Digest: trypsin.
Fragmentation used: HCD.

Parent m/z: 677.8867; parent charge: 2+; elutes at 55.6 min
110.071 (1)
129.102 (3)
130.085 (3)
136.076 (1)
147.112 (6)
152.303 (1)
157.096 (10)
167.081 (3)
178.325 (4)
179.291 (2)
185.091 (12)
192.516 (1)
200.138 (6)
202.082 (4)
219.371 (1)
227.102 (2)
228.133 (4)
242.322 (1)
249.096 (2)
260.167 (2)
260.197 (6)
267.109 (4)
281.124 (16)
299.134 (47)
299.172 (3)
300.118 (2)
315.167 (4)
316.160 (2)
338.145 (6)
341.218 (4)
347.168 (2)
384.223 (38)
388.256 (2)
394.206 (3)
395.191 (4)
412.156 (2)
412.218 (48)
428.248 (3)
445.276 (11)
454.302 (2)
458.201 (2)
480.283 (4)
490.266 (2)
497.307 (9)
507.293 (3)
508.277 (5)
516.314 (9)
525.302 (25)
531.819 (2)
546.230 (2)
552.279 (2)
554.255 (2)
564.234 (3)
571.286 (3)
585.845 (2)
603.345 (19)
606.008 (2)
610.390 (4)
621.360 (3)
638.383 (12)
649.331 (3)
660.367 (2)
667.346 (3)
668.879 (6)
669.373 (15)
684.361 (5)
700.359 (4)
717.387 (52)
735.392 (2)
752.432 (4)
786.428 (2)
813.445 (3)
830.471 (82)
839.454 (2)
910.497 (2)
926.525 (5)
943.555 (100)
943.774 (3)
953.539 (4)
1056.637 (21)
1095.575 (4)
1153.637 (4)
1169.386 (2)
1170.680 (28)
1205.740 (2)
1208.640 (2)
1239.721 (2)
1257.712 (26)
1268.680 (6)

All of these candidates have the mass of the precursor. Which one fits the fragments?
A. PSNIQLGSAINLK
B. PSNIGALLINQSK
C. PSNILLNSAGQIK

Option: C; peptide: PSNILLNSAGQIK. Per candidate, the matched b and y ions number 12 for A, 10 for B and 22 for C.

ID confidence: 0.99
Labelled peaks:
943.555 y9
830.471 y8
717.387 y7
412.218 b4
299.134 b3
384.223 a4
1170.680 y11
1257.712 y12
525.302 b5
1056.637 y10
603.345 y6
281.124 b3-H2O
669.373 precursor-NH3++
185.091 b2
638.383 b6
445.276 y4
157.096 a2
516.314 y5
497.307 a5
260.197 y2
668.879 precursor-H2O++
200.138 NI-CO internal
147.112 y1
508.277 b5-NH3
926.525 y9-NH3
228.133 NI internal
341.218 NIL internal
1095.575 b11
752.432 b7
202.082 SN internal
395.191 b4-NH3
610.390 a6
700.359 y7-NH3
315.167 SNI internal
130.085 y1-NH3
507.293 b5-H2O
167.081 b2-H2O
394.206 b4-H2O
621.360 b6-NH3
299.172 GQI internal
428.248 y4-NH3
129.102 y1-H2O
813.445 y8-NH3
454.302 NILL internal
839.454 b8
910.497 b9
585.845 y11++
388.256 y3